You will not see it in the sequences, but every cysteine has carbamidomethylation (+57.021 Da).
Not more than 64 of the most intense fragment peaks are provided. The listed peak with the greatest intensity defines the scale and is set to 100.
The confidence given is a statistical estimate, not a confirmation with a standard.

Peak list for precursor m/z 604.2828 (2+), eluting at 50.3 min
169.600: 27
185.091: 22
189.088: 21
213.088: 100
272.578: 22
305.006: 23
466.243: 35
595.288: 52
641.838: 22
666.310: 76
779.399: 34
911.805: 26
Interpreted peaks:
466.24 → y4+
595.29 → y5+
666.31 → y6+
779.40 → y7+
189.09 → a2+
185.09 → int SP
213.09 → int PD
Best match: ESPDLAEFSGR
Assignment confidence: 0.90
Modifications: none | Calculated monoisotopic mass: 1206.5517 Da | Share of listed intensity explained: 74% | Backbone bonds with an ion: 4 of 10 | Protein: Probable 6-phosphogluconate dehydrogenase,decarboxylating Gnd2 (gnd2, O06574) | Observed mass: 1206.551 Da | Residues whose order the peaks leave open: E1-D4, F8-R11

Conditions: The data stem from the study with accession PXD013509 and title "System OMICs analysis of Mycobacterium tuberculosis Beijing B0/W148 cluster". Source species: Mycobacterium tuberculosis. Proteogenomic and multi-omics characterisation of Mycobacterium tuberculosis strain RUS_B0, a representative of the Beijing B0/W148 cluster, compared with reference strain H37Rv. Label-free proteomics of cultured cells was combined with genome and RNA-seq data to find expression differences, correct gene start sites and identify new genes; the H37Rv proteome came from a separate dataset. Experimental condition: material: cells; medium: Middlebrook 7H9 with OADC; extract: whole-cell lysate, in-gel trypsin digest. Proteins were subjected to digestion with trypsin. MS used: Q Exactive.